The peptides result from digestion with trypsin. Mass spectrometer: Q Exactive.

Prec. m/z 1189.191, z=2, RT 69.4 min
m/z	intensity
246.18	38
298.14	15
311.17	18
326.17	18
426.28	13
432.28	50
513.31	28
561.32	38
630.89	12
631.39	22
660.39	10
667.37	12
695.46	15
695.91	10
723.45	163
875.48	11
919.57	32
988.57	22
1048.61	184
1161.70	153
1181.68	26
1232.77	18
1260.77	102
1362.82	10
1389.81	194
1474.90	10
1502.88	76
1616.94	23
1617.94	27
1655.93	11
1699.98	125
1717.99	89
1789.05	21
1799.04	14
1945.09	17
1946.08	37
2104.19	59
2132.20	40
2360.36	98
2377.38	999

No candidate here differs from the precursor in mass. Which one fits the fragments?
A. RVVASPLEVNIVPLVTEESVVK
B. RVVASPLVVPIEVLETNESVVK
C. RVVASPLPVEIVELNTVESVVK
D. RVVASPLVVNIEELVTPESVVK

C. The counts of b and y ions that match are 8 for A, 10 for B, 19 for C and 8 for D.

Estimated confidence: 99%
Peak annotations: y2 = 246.18 | y4 = 432.28 | y5 = 561.32 | y6 = 660.39 | y8 = 875.48 | y9 = 988.57 | b4 = 426.28 | b5 = 513.31 | b7 = 723.45 | b9 = 919.57 | b10 = 1048.61 | b11 = 1161.70 | b12 = 1260.77 | b12^2+ = 630.89 | b13 = 1389.81 | b14 = 1502.88 | b15 = 1616.94 | b16 = 1717.99 | b20 = 2132.20 | y20-18 = 2104.19 | b16-18 = 1699.98 | b17-18 = 1799.04 | a7 = 695.46 | a12 = 1232.77 | a14 = 1474.90 | precursor = 2377.38 | internal-PVE = 326.17 | internal-PVEIVE = 667.37 | b15 isotope = 1617.94